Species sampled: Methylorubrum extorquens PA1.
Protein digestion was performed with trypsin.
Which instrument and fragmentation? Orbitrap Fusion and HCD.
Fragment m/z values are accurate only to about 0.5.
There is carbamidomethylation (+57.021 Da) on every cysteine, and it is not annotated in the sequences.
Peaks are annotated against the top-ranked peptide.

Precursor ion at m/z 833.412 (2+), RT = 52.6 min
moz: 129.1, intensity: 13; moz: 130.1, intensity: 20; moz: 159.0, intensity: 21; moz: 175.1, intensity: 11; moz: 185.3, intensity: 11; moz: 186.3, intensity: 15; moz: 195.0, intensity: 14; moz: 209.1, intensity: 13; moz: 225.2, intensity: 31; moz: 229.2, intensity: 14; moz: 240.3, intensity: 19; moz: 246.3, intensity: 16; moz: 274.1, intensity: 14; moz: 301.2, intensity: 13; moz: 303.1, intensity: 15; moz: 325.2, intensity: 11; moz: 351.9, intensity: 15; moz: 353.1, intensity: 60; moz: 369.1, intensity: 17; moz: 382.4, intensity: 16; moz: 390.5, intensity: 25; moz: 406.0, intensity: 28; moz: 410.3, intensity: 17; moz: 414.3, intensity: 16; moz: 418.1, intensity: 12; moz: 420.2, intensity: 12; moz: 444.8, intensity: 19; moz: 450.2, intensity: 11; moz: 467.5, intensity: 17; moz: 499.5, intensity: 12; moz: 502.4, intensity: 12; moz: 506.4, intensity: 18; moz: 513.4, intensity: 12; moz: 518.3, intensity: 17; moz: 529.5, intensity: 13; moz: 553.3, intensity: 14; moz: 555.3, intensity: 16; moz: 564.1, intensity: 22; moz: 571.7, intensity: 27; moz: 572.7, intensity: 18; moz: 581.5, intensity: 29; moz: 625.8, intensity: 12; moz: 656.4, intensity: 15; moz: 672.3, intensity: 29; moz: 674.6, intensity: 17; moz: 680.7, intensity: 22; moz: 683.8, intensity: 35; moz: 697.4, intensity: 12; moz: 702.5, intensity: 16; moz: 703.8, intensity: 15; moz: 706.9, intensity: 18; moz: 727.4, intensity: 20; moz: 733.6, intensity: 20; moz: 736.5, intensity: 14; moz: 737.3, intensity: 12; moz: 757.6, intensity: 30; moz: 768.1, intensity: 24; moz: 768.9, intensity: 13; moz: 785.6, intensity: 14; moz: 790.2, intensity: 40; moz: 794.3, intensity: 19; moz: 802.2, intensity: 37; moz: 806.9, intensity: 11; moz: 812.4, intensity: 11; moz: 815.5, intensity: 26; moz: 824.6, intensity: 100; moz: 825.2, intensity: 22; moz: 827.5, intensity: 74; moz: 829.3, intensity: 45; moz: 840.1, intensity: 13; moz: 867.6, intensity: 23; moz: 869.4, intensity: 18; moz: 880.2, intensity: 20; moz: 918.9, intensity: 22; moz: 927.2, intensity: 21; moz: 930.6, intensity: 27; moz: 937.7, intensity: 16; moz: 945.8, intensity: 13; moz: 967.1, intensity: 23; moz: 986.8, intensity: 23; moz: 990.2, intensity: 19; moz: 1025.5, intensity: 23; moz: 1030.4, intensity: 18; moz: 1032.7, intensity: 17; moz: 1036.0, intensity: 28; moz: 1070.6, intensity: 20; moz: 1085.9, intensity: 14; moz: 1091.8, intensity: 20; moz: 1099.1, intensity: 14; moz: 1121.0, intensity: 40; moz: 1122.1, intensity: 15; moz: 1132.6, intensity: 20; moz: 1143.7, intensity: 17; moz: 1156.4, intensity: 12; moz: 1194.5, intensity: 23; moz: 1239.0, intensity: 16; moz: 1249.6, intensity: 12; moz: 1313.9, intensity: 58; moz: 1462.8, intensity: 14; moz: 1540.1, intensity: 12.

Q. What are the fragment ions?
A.
y1	175.1
y6	672.3
y9	986.8
y10	1085.9
y12	1313.9
b2	225.2
b4	353.1
b5	450.2
b6	581.5
a4	325.2
prec-H2O^2+	824.6

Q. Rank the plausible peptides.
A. HSGAPMVGWATVPAER
How sure: 0.99